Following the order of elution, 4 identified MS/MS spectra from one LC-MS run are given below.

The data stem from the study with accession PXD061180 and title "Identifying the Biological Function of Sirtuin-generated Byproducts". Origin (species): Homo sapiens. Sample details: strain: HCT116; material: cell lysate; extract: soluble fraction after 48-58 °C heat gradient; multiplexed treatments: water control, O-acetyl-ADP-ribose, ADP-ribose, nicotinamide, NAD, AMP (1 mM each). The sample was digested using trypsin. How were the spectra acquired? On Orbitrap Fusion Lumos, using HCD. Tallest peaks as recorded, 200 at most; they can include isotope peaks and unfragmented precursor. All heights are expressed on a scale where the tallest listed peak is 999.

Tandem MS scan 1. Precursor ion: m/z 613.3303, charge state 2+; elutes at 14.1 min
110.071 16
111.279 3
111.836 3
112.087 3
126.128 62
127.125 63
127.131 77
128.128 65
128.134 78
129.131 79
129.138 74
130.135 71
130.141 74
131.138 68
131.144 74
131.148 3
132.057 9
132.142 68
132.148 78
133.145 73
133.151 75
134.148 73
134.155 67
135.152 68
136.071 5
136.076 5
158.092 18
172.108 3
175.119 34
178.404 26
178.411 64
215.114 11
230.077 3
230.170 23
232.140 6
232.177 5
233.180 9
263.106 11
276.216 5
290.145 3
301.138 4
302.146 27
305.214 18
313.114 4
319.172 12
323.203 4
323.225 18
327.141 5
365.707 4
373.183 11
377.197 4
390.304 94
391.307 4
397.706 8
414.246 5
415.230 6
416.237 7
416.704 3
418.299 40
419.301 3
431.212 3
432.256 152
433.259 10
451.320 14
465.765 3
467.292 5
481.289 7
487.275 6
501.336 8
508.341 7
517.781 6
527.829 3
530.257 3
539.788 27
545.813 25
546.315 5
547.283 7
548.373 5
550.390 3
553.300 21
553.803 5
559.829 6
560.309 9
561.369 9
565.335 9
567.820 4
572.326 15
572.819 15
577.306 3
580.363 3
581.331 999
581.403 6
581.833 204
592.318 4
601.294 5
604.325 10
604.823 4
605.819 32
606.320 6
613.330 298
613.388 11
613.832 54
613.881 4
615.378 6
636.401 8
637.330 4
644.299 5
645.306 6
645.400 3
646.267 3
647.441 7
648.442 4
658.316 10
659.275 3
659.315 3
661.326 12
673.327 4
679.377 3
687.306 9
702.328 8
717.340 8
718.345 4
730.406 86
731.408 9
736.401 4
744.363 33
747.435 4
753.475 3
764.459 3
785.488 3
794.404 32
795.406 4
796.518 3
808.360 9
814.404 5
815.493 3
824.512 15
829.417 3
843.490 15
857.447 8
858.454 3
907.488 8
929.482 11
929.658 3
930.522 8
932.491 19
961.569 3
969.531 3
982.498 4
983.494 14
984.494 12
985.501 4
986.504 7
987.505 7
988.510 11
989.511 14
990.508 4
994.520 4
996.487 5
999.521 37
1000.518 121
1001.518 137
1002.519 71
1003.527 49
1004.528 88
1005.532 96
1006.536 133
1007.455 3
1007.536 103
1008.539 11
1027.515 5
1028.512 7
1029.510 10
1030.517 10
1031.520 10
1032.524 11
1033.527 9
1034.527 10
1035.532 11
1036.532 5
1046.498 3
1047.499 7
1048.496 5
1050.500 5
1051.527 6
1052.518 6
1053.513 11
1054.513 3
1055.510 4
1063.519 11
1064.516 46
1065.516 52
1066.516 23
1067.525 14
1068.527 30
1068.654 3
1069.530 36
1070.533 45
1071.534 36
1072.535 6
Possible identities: {"(tmtpro)-IM(ox)NDLSGR": "90%"}
Fragment annotation: 175.12 y1, 232.14 y2, 319.17 y3, 432.26 y4, 547.28 y5, 661.33 y6, 808.36 y7, 418.30 b1, 565.34 b2, 679.38 b3, 794.40 b4, 907.49 b5, 994.52 b6, 158.09 y1-NH3, 215.11 y2-NH3, 302.15 y3-NH3, 414.25 y4-H2O, 415.23 y4-NH3, 530.26 y5-NH3, 644.30 y6-NH3, 744.36 y7-CH4SO, 501.34 b2-CH4SO, 615.38 b3-CH4SO, 730.41 b4-CH4SO, 843.49 b5-CH4SO, 930.52 b6-CH4SO, 390.30 a1, 581.33 prec-CH4SO 2+, 604.33 prec-H2O 2+, 613.33 prec 2+, 112.09 imm. R-NH3, 305.21 intact tag, 126.13 reporter, 127.13 reporter, 127.13 reporter, 128.13 reporter, 128.13 reporter, 129.13 reporter, 129.14 reporter, 130.14 reporter, 130.14 reporter, 131.14 reporter, 131.14 reporter, 131.15 reporter, 132.14 reporter, 132.15 reporter, 133.15 reporter, 133.15 reporter, 134.15 reporter, 134.16 reporter, 135.15 reporter, 391.31 a1 iso1, 419.30 b1 iso1, 433.26 y4 iso1, 581.83 prec-CH4SO 2+ iso1, 604.82 prec-H2O 2+ iso1, 613.83 prec 2+ iso1, 731.41 b4-CH4SO iso1, 795.41 b4 iso1

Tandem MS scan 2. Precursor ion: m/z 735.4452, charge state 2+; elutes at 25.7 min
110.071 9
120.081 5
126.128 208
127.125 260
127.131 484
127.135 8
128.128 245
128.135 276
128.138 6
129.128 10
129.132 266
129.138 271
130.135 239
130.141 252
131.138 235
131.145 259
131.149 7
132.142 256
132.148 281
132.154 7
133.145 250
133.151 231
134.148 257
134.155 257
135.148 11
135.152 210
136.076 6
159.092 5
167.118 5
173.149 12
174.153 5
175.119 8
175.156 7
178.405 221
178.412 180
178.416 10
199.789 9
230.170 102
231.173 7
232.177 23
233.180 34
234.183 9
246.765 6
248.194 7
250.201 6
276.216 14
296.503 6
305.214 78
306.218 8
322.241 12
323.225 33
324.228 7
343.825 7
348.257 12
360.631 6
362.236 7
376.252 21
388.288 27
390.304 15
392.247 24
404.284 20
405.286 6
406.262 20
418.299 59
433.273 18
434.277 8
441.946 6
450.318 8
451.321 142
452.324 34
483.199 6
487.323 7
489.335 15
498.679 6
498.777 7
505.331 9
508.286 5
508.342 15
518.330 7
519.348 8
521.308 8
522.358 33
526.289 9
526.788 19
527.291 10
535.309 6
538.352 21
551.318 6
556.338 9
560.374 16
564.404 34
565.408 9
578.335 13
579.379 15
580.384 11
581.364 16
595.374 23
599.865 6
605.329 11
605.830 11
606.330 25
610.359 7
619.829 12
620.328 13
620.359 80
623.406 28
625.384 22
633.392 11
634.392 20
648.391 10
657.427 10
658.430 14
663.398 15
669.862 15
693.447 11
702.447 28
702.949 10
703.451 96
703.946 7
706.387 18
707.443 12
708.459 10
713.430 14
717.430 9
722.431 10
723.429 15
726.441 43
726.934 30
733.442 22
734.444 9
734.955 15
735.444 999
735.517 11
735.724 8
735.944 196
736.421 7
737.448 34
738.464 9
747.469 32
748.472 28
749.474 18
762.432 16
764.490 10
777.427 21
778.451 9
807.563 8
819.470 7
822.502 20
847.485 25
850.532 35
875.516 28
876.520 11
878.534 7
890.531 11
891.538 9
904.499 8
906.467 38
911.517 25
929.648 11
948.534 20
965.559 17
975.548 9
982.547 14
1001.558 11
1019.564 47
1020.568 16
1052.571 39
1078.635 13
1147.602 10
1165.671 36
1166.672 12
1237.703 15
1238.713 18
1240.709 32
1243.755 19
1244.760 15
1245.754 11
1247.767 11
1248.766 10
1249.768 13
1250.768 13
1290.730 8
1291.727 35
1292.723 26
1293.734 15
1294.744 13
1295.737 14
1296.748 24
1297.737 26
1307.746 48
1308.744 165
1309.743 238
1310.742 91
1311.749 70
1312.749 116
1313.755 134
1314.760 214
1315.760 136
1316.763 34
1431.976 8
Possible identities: {"(tmtpro)-SLDINTAK(tmtpro)": "99%"}
Fragment annotation: 451.32 y1, 522.36 y2, 623.41 y3, 737.45 y4, 850.53 y5, 965.56 y6, 1078.64 y7, 392.25 b1, 505.33 b2, 620.36 b3, 733.44 b4, 847.49 b5, 948.53 b6, 1019.56 b7, 487.32 b2-H2O, 1001.56 b7-H2O, 726.44 prec-H2O 2+, 726.93 prec-NH3 2+, 735.44 prec 2+, 305.21 intact tag, 126.13 reporter, 127.13 reporter, 127.13 reporter, 127.14 reporter, 128.13 reporter, 128.14 reporter, 128.14 reporter, 129.13 reporter, 129.13 reporter, 129.14 reporter, 130.14 reporter, 130.14 reporter, 131.14 reporter, 131.15 reporter, 131.15 reporter, 132.14 reporter, 132.15 reporter, 132.15 reporter, 133.15 reporter, 133.15 reporter, 134.15 reporter, 134.16 reporter, 135.15 reporter, 135.15 reporter, 306.22 intact tag iso1, 452.32 y1 iso1, 734.44 b4 iso1, 735.94 prec 2+ iso1, 1020.57 b7 iso1

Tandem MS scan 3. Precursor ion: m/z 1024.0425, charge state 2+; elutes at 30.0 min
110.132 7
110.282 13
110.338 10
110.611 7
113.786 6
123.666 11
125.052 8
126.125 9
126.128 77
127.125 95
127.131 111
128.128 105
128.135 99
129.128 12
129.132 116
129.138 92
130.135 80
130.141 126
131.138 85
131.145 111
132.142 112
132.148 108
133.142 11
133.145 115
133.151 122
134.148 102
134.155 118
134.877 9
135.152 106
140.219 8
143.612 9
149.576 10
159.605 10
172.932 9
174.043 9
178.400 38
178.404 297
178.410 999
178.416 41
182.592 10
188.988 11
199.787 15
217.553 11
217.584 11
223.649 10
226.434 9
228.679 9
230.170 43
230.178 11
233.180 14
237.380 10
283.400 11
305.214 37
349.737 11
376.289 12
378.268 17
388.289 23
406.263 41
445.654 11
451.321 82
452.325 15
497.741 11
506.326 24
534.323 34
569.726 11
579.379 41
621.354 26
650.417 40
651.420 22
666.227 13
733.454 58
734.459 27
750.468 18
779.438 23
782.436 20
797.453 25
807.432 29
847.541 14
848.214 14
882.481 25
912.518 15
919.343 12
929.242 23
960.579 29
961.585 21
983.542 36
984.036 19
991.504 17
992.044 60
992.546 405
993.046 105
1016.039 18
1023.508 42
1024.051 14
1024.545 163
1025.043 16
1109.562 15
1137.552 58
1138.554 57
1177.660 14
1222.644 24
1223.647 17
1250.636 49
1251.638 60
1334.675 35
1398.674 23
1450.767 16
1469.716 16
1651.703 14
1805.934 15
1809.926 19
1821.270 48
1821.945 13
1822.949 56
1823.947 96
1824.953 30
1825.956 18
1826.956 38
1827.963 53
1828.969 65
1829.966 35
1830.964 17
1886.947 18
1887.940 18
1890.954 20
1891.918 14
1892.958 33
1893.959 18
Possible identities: {"(tmtpro)-TGASWTDNIM(ox)AQK(tmtpro)": "90%"}
Fragment annotation: 451.32 y1, 579.38 y2, 650.42 y3, 797.45 y4, 406.26 b1, 534.32 b3, 621.35 b4, 807.43 b5, 1137.55 b8, 1250.64 b9, 733.45 y4-CH4SO, 779.44 y4-H2O, 960.58 y6-CH4SO, 1222.64 y8-H2O, 378.27 a1, 506.33 a3, 1109.56 a8, 992.04 prec-CH4SO 2+, 1024.05 prec 2+, 305.21 intact tag, 126.13 reporter, 126.13 reporter, 127.13 reporter, 127.13 reporter, 128.13 reporter, 128.14 reporter, 129.13 reporter, 129.13 reporter, 129.14 reporter, 130.14 reporter, 130.14 reporter, 131.14 reporter, 131.15 reporter, 132.14 reporter, 132.15 reporter, 133.14 reporter, 133.15 reporter, 133.15 reporter, 134.15 reporter, 134.16 reporter, 135.15 reporter, 452.33 y1 iso1, 651.42 y3 iso1, 734.46 y4-CH4SO iso1, 961.59 y6-CH4SO iso1, 1138.55 b8 iso1, 1223.65 y8-H2O iso1, 1251.64 b9 iso1

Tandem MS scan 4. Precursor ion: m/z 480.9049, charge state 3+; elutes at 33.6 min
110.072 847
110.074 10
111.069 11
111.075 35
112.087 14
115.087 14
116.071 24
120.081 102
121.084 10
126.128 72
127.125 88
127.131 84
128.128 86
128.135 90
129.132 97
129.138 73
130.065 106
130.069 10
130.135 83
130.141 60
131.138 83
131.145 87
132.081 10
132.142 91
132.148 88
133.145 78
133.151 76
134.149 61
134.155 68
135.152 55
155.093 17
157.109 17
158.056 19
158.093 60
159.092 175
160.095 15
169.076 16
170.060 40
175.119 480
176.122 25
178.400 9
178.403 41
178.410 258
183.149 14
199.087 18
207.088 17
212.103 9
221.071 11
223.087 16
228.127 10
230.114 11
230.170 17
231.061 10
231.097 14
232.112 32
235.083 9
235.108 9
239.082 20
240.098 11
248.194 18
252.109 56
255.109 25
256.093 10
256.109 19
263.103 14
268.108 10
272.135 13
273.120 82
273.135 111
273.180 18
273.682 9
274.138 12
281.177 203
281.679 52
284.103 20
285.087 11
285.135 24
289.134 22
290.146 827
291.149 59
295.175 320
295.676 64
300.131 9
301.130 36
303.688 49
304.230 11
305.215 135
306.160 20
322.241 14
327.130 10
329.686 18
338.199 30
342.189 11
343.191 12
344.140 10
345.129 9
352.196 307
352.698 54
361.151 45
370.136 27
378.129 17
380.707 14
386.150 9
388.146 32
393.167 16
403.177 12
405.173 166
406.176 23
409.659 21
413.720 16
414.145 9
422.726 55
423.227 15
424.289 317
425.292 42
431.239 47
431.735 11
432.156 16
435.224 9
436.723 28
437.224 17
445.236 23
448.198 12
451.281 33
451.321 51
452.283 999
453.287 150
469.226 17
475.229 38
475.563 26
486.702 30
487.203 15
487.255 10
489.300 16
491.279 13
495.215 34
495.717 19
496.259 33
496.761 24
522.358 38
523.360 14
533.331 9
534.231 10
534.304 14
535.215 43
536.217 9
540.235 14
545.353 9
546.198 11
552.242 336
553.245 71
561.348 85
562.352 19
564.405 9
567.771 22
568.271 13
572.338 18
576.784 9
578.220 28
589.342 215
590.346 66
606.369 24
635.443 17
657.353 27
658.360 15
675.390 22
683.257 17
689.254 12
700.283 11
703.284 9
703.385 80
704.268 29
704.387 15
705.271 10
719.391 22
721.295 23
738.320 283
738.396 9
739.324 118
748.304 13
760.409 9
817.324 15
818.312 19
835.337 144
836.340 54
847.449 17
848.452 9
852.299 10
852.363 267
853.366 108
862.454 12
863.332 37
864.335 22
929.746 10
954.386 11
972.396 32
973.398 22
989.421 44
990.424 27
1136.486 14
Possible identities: {"(tmtpro)-FHNWFDDR": "99%"}
Fragment annotation: 175.12 y1, 290.15 y2, 405.17 y3, 552.24 y4, 738.32 y5, 852.36 y6, 989.42 y7, 495.22 y7 2+, 452.28 b1, 589.34 b2, 295.18 b2 2+, 703.39 b3, 352.20 b3 2+, 445.24 b4 2+, 157.11 y1-H2O, 158.09 y1-NH3, 272.14 y2-H2O, 273.12 y2-NH3, 388.15 y3-NH3, 534.23 y4-H2O, 535.22 y4-NH3, 268.11 y4-NH3 2+, 721.30 y5-NH3, 361.15 y5-NH3 2+, 835.34 y6-NH3, 972.40 y7-NH3, 486.70 y7-NH3 2+, 343.19 b3-H2O 2+, 436.72 b4-NH3 2+, 567.77 b6-NH3 2+, 424.29 a1, 561.35 a2, 675.39 a3, 475.23 prec-NH3 3+, 231.06 int. DD, 235.11 int. FD-CO, 252.11 int. HN, 263.10 int. FD, 273.14 int. NW-CO, 301.13 int. NW, 378.13 int. FDD, 448.20 int. NWF, 110.07 imm. H, 112.09 imm. R-NH3, 120.08 imm. F, 159.09 imm. W, 305.22 intact tag, 126.13 reporter, 127.13 reporter, 127.13 reporter, 128.13 reporter, 128.14 reporter, 129.13 reporter, 129.14 reporter, 130.14 reporter, 130.14 reporter, 131.14 reporter, 131.15 reporter, 132.14 reporter, 132.15 reporter, 133.15 reporter, 133.15 reporter, 134.15 reporter, 134.16 reporter, 135.15 reporter, 111.08 imm. H iso1, 121.08 imm. F iso1, 160.10 imm. W iso1, 176.12 y1 iso1, 274.14 int. NW-CO iso1, 291.15 y2 iso1, 295.68 b2 2+ iso1, 352.70 b3 2+ iso1, 406.18 y3 iso1, 425.29 a1 iso1, 437.22 b4-NH3 2+ iso1, 453.29 b1 iso1, 475.56 prec-NH3 3+ iso1, 487.20 y7-NH3 2+ iso1, 495.72 y7 2+ iso1, 536.22 y4-NH3 iso1, 553.25 y4 iso1, 562.35 a2 iso1, 568.27 b6-NH3 2+ iso1, 590.35 b2 iso1, 704.39 b3 iso1, 739.32 y5 iso1, 836.34 y6-NH3 iso1, 853.37 y6 iso1, 973.40 y7-NH3 iso1, 990.42 y7 iso1